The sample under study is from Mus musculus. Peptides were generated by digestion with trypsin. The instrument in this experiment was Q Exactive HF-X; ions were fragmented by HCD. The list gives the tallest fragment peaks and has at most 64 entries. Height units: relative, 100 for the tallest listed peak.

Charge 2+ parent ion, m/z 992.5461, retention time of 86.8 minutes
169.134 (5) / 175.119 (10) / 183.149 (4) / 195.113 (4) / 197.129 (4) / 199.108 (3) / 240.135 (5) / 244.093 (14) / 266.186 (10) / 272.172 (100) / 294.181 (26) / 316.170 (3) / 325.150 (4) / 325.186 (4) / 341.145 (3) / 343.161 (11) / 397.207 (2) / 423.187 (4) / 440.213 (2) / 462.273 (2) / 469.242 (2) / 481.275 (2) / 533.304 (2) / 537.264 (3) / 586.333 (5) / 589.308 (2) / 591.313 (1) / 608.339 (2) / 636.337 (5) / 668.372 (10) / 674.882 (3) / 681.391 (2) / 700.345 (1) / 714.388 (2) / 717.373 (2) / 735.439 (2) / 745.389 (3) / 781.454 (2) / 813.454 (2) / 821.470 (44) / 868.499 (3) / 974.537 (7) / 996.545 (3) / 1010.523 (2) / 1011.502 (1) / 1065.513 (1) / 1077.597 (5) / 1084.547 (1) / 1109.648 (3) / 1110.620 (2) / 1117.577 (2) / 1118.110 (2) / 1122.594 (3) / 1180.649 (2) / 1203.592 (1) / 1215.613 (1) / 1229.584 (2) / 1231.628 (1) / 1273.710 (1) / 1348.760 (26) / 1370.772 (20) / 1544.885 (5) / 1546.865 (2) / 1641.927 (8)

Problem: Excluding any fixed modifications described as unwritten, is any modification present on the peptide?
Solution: No, there is none to report.

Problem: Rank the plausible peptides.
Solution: QDVPPVPAALQSLPALDPR
Match probability: 99%

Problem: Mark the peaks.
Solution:
| m/z | ion |
|---|---|
| 169.134 | internal VP-CO |
| 175.119 | y1 |
| 195.113 | internal PP |
| 197.129 | internal VP |
| 240.135 | internal PAA |
| 244.093 | b2 |
| 272.172 | y2 |
| 294.181 | internal VPP |
| 325.150 | b3-H2O |
| 343.161 | b3 |
| 397.207 | internal PALD |
| 423.187 | b4-NH3 |
| 440.213 | b4 |
| 462.273 | internal PPVPA |
| 481.275 | internal PAALQ |
| 537.264 | b5 |
| 608.339 | a6 |
| 636.337 | b6 |
| 668.372 | y6 |
| 674.882 | y13^2 |
| 781.454 | y7 |
| 821.470 | y16^2 |
| 868.499 | y8 |
| 996.545 | y9 |
| 1348.760 | y13 |
| 1544.885 | y15 |
| 1641.927 | y16 |

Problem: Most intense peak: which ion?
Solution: The signal at m/z 272.172 corresponds to y2, namely the last 2 residues (PR), charge 1+.

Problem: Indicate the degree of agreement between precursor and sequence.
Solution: Theoretical m/z 992.5467; mass error -0.6 ppm.

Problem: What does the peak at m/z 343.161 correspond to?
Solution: m/z 343.161 is identified as b3, representing the first 3 residues (QDV), charge 1+.

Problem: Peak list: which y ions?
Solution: y1, y2, y6, y7, y8, y9, y13, y15 and y16.